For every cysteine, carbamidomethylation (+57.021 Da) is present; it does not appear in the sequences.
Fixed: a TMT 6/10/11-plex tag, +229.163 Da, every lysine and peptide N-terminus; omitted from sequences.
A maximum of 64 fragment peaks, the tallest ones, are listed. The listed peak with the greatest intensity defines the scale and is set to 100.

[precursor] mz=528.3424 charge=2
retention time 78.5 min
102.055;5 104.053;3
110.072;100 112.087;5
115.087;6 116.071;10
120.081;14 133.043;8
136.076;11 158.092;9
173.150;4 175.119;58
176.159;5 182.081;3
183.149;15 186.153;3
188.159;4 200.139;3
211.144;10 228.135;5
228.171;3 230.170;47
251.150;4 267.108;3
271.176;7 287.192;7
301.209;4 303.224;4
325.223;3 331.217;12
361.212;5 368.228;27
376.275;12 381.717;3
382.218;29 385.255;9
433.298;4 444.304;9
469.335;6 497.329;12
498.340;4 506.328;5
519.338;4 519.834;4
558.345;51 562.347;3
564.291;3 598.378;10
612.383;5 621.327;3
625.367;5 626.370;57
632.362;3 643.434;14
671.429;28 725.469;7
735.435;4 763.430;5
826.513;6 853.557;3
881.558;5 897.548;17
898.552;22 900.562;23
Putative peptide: TINIPLR, probability 0.98
Modifications: only the fixed ones; Error: +0.1 ppm; Intensity explained: 40%; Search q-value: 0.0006; Observed mass: 1054.670 Da; Stretches of unproven order: P5-L6
Explained peaks: imm. R-NH3 = 112.087; y1-NH3 = 158.092; y1 = 175.119; cleaved tag = 230.170; y2-NH3 = 271.176; a1 = 303.224; b1 = 331.217; y3-NH3 = 368.228; y3 = 385.255; b2 = 444.304; y4 = 498.340; p-H2O++ = 519.338; p-NH3++ = 519.834; b3 = 558.345; y5 = 612.383; a4 = 643.434; b4 = 671.429; y6 = 725.469; b6 = 881.558

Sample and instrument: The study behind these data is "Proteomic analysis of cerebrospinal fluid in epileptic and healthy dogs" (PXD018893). Taxonomy: Canis lupus familiaris. Recorded for this sample: material: cerebrospinal fluid. The protease here was trypsin. Instrument used: Q Exactive Plus.